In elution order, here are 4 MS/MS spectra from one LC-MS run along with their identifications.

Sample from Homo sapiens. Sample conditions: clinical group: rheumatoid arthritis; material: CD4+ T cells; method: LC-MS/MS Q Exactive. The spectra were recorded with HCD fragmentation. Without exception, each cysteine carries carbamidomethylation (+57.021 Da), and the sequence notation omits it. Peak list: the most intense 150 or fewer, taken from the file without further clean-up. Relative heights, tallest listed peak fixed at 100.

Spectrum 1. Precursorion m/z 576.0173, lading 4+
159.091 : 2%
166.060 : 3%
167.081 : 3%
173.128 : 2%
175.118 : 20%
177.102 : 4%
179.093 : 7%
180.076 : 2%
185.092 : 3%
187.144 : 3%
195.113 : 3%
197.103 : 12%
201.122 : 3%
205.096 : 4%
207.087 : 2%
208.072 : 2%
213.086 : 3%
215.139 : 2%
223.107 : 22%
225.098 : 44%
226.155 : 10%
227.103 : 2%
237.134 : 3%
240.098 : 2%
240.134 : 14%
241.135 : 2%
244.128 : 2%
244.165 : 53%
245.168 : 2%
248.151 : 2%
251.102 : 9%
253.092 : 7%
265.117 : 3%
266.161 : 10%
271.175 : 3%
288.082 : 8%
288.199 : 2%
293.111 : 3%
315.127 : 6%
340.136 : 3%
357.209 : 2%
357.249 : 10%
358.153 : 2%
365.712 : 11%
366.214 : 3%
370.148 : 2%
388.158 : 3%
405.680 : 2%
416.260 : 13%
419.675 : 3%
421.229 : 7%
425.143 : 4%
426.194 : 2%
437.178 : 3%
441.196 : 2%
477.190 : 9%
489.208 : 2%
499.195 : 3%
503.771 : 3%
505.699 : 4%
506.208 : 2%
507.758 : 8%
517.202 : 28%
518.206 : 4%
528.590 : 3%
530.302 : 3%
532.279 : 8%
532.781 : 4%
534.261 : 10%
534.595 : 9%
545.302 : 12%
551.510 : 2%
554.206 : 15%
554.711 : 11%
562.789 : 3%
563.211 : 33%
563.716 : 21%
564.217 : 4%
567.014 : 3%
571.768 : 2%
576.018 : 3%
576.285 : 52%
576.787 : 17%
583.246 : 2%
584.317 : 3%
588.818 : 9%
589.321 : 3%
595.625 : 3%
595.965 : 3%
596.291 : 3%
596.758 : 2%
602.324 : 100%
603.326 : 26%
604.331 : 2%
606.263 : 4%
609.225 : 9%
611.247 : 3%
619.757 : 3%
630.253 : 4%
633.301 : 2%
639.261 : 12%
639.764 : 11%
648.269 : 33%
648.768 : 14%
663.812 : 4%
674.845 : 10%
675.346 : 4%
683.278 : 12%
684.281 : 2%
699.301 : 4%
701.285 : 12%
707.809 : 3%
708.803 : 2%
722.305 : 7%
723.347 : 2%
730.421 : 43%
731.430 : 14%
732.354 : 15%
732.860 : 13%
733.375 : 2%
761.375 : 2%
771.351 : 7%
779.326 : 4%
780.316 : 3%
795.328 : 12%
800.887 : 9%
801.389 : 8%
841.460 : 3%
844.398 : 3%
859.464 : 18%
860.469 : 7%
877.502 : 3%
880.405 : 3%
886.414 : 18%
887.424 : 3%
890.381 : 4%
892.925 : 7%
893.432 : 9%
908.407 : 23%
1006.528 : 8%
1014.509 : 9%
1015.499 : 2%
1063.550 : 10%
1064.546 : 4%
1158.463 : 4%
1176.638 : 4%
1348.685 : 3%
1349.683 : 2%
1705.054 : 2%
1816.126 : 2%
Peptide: HSYEPSHDGDLGFEKGEQLR
Posterior probability: 0.99
Elemental formula: C99H145N29O35; Share of listed intensity explained: 68%
Explained peaks: 175.118 y1 | 288.199 y2 | 416.260 y3 | 545.302 y4 | 602.324 y5 | 730.421 y6 | 365.712 y6(2+) | 859.464 y7 | 1006.528 y8 | 503.771 y8(2+) | 1063.550 y9 | 532.279 y9(2+) | 1176.638 y10 | 588.818 y10(2+) | 1348.685 y12 | 674.845 y12(2+) | 732.354 y13(2+) | 800.887 y14(2+) | 534.261 y14(3+) | 844.398 y15(2+) | 892.925 y16(2+) | 595.625 y16(3+) | 225.098 b2 | 388.158 b3 | 517.202 b4 | 701.285 b6 | 419.675 b7(2+) | 477.190 b8(2+) | 505.699 b9(2+) | 563.211 b10(2+) | 619.757 b11(2+) | 648.269 b12(2+) | 271.175 y2-NH3 | 584.317 y5-H2O | 841.460 y7-H2O | 421.229 y7-H2O(2+) | 723.347 y13-H2O(2+) | 207.087 b2-H2O | 370.148 b3-H2O | 499.195 b4-H2O | 683.278 b6-H2O | 554.206 b10-H2O(2+) | 639.261 b12-H2O(2+) | 197.103 a2 | 489.208 a4 | 571.768 precursor-NH3(4+) | 576.018 precursor(4+) | 167.081 internal-PS-H2O | 177.102 internal-GF-CO | 185.092 internal-PS | 205.096 internal-GF | 223.107 internal-SY-CO | 227.103 internal-EP | 251.102 internal-SY | 253.092 internal-HD | 265.117 internal-YE-CO | 288.082 internal-DGD | 293.111 internal-YE | 315.127 internal-GEQ | 425.143 internal-HDGD | 437.178 internal-PSHD | 609.225 internal-PSHDGD | 366.214 y6(2+) isotope | 518.206 b4 isotope | 532.781 y9(2+) isotope | 534.595 y14(3+) isotope | 554.711 b10-H2O(2+) isotope | 563.716 b10(2+) isotope | 564.217 b10(2+) 2nd isotope | 589.321 y10(2+) isotope | 595.965 y16(3+) isotope | 603.326 y5 isotope | 604.331 y5 2nd isotope | 639.764 b12-H2O(2+) isotope | 648.768 b12(2+) isotope | 675.346 y12(2+) isotope | 684.281 b6-H2O isotope | 731.430 y6 isotope | 732.860 y13(2+) isotope | 801.389 y14(2+) isotope | 860.469 y7 isotope | 893.432 y16(2+) isotope | 1064.546 y9 isotope | 1349.683 y12 isotope

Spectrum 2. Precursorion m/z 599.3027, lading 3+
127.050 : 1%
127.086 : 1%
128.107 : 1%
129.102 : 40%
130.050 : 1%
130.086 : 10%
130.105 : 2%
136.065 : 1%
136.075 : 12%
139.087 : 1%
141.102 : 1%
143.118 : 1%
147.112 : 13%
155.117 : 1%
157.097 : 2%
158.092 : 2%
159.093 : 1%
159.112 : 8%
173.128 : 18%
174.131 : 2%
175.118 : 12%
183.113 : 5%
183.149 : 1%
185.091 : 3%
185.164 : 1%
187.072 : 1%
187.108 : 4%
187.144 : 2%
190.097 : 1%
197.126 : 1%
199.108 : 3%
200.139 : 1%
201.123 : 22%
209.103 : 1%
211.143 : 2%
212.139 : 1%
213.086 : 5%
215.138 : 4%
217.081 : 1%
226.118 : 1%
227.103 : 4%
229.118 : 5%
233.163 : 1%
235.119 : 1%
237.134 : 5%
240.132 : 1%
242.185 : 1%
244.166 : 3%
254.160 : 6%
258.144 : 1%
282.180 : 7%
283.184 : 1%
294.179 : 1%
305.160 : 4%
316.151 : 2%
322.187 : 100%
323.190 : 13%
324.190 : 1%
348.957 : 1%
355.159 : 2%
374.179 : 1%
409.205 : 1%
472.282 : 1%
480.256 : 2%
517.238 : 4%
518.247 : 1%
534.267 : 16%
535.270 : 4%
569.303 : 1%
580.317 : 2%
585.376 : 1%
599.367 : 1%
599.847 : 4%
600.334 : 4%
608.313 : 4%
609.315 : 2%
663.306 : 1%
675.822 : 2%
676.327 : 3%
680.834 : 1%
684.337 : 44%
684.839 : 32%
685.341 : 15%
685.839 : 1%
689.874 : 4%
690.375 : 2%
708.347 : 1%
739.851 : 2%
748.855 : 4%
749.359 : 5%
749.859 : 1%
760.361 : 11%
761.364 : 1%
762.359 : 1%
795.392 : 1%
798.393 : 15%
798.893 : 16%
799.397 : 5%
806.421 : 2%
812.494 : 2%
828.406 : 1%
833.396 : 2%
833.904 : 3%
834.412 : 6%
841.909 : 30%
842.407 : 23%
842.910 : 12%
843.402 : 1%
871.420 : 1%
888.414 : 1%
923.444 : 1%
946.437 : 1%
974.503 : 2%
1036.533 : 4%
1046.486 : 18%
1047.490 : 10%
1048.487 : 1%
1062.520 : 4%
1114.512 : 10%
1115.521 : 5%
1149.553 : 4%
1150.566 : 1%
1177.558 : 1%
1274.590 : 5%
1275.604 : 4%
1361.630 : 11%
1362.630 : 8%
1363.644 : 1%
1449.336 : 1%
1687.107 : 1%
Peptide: ISVEPRPEQPEPDFR
Posterior probability: 0.99
Elemental formula: C79H122N22O26; Share of listed intensity explained: 69%
Explained peaks: 175.118 y1 | 322.187 y2 | 534.267 y4 | 663.306 y5 | 760.361 y6 | 888.414 y7 | 1114.512 y9 | 684.337 y11(2+) | 748.855 y12(2+) | 798.393 y13(2+) | 841.909 y14(2+) | 201.123 b2 | 1036.533 b9 | 158.092 y1-NH3 | 305.160 y2-NH3 | 517.238 y4-NH3 | 675.822 y11-NH3(2+) | 739.851 y12-H2O(2+) | 833.396 y14-NH3(2+) | 183.113 b2-H2O | 282.180 b3-H2O | 173.128 a2 | 159.112 internal-SV-CO | 185.091 internal-PD-CO | 187.108 internal-SV | 199.108 internal-EP-CO | 213.086 internal-PD | 226.118 internal-QP | 227.103 internal-EP | 229.118 internal-VE | 254.160 internal-PR | 316.151 internal-SVE | 355.159 internal-PEQ | 480.256 internal-EPRP | 608.313 internal-PRPEQ | 174.131 a2 isotope | 283.184 b3-H2O isotope | 323.190 y2 isotope | 535.270 y4 isotope | 609.315 internal-PRPEQ isotope | 684.839 y11(2+) isotope | 685.341 y11(2+) 2nd isotope | 685.839 y11(2+) 3rd isotope | 749.359 y12(2+) isotope | 749.859 y12(2+) 2nd isotope | 761.364 y6 isotope | 798.893 y13(2+) isotope | 799.397 y13(2+) 2nd isotope | 833.904 y14-NH3(2+) isotope | 834.412 y14-NH3(2+) 2nd isotope | 842.407 y14(2+) isotope | 842.910 y14(2+) 2nd isotope | 1115.521 y9 isotope

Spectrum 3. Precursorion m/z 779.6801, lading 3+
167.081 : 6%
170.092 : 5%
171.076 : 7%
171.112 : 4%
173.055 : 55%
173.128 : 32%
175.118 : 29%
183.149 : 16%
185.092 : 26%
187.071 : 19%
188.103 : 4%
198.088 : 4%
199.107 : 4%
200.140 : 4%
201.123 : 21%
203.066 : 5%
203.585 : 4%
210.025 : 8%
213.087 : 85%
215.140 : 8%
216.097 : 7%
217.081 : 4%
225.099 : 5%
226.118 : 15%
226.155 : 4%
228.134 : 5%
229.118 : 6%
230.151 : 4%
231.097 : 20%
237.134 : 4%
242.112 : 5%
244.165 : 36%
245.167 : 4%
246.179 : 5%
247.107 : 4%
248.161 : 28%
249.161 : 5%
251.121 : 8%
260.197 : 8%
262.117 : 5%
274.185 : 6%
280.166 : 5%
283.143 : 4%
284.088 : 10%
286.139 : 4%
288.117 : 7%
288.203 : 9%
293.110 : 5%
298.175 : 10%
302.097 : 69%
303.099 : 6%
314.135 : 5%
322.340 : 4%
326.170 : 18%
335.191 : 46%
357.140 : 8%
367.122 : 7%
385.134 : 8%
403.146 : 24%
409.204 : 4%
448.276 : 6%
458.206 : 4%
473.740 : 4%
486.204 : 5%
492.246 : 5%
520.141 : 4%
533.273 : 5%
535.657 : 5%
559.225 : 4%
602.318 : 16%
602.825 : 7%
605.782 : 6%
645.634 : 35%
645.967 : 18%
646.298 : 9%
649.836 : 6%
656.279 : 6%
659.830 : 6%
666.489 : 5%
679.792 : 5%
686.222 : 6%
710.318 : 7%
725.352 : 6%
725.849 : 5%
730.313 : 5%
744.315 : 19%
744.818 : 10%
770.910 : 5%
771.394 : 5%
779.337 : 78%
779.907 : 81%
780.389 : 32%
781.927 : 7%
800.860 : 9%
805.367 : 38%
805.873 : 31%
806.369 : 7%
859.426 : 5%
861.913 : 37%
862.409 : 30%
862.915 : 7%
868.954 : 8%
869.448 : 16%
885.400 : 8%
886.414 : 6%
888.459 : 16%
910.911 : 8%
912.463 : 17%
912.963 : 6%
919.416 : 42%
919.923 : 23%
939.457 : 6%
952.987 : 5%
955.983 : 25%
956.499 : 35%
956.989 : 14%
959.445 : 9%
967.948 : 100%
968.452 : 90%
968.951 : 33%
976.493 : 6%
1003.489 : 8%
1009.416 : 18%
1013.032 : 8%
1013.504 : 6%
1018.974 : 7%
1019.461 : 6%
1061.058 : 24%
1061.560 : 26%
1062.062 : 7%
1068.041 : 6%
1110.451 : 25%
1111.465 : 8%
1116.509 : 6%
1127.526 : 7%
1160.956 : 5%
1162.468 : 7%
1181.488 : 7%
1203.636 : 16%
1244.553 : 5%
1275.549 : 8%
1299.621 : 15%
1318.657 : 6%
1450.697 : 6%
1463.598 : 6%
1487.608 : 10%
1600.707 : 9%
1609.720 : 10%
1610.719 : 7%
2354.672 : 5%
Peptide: DGETPDICMDNIRENEISTK
Posterior probability: 0.99
Elemental formula: C93H153N27O39S2; Share of listed intensity explained: 39%
Explained peaks: 248.161 y2 | 335.191 y3 | 448.276 y4 | 976.493 y8 | 1203.636 y10 | 602.318 y10(2+) | 1318.657 y11 | 659.830 y11(2+) | 725.352 y12(2+) | 1609.720 y13 | 805.367 y13(2+) | 861.913 y14(2+) | 919.416 y15(2+) | 967.948 y16(2+) | 173.055 b2 | 302.097 b3 | 403.146 b4 | 230.151 y2-H2O | 910.911 y15-NH3(2+) | 959.445 y16-NH3(2+) | 284.088 b3-H2O | 385.134 b4-H2O | 288.117 internal-GET | 314.135 internal-TPD | 326.170 internal-PDI | 486.204 internal-PDIC | 249.161 y2 isotope | 303.099 b3 isotope | 602.825 y10(2+) isotope | 725.849 y12(2+) isotope | 805.873 y13(2+) isotope | 806.369 y13(2+) 2nd isotope | 862.409 y14(2+) isotope | 862.915 y14(2+) 2nd isotope | 919.923 y15(2+) isotope | 968.452 y16(2+) isotope | 968.951 y16(2+) 2nd isotope | 1610.719 y13 isotope

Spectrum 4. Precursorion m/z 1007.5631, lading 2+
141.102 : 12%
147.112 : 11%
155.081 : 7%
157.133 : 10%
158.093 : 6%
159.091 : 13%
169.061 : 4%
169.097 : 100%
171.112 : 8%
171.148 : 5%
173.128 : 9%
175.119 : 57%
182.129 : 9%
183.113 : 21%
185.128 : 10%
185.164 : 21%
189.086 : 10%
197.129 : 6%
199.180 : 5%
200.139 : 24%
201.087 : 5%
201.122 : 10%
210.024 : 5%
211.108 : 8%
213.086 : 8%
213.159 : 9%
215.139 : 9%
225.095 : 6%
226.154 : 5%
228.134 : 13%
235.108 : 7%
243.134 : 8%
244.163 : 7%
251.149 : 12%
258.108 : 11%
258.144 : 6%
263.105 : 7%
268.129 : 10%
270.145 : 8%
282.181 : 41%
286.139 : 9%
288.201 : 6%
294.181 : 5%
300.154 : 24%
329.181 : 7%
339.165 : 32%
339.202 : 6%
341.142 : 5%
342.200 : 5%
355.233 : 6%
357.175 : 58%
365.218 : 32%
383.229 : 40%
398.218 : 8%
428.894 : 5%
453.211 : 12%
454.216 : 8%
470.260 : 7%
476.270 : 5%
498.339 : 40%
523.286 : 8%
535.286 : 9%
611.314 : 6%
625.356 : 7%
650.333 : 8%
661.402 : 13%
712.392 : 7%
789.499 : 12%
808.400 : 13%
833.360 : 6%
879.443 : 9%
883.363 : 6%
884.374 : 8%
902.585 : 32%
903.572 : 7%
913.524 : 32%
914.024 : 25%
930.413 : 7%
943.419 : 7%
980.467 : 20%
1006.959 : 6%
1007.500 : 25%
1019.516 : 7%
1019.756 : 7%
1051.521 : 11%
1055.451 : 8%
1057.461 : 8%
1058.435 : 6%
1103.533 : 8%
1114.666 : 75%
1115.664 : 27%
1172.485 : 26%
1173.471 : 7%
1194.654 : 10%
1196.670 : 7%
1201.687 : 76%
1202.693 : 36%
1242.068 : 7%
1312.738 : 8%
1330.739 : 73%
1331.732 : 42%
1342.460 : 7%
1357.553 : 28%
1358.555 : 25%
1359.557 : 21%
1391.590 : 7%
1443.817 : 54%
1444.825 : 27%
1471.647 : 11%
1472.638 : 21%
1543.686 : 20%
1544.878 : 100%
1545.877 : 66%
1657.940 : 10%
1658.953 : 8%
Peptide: STPAITLESPDIKYPLRL
Posterior probability: 0.99
Elemental formula: C92H152N22O28; Share of listed intensity explained: 50%
Explained peaks: 288.201 y2 | 498.339 y4 | 661.402 y5 | 789.499 y6 | 902.585 y7 | 1114.666 y9 | 1201.687 y10 | 1330.739 y11 | 1443.817 y12 | 1544.878 y13 | 1657.940 y14 | 913.524 y16(2+) | 189.086 b2 | 286.139 b3 | 357.175 b4 | 470.260 b5 | 1312.738 y11-H2O | 268.129 b3-H2O | 339.165 b4-H2O | 258.144 a3 | 329.181 a4 | 270.145 internal-TPA | 282.181 internal-PAI | 383.229 internal-TPAI | 625.356 internal-PAITLE | 914.024 y16(2+) isotope | 1115.664 y9 isotope | 1202.693 y10 isotope | 1331.732 y11 isotope | 1444.825 y12 isotope | 1545.877 y13 isotope | 1658.953 y14 isotope